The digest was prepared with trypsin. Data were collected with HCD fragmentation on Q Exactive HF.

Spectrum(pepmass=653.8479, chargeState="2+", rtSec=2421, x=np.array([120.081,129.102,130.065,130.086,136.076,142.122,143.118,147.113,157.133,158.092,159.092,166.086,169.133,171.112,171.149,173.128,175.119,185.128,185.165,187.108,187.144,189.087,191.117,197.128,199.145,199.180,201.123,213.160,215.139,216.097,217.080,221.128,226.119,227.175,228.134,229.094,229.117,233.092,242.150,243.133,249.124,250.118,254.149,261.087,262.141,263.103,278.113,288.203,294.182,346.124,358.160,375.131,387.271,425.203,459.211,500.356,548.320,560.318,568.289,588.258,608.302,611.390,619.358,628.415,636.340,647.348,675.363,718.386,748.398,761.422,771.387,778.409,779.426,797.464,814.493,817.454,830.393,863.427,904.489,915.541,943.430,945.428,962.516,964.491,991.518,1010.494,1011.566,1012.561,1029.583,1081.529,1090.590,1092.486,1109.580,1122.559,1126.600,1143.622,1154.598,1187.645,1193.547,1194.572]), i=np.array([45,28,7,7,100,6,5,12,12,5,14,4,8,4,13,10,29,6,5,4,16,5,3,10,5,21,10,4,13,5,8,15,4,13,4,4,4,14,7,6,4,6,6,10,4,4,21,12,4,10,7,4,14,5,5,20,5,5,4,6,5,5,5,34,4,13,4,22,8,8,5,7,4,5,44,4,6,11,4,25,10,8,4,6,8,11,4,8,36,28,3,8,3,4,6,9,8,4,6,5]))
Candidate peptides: {"YNNTWQIVLR": 0.50, "YNNTWQIVIR": 0.50}
Measured neutral mass: 1305.681 Da
Peak annotations under the best match:
- y1, 175.12
- y2, 288.20
- y3, 387.27
- y4, 500.36
- y5, 628.42
- y6, 814.49
- y7, 915.54
- y8, 1029.58
- y9, 1143.62
- b2, 278.11
- y1-NH3, 158.09
- y5-NH3, 611.39
- y6-NH3, 797.46
- y8-H2O, 1011.57
- y8-NH3, 1012.56
- y9-NH3, 1126.60
- b2-NH3, 261.09
- b3-NH3, 375.13
- a2, 250.12
- Y immonium, 136.08
- W immonium, 159.09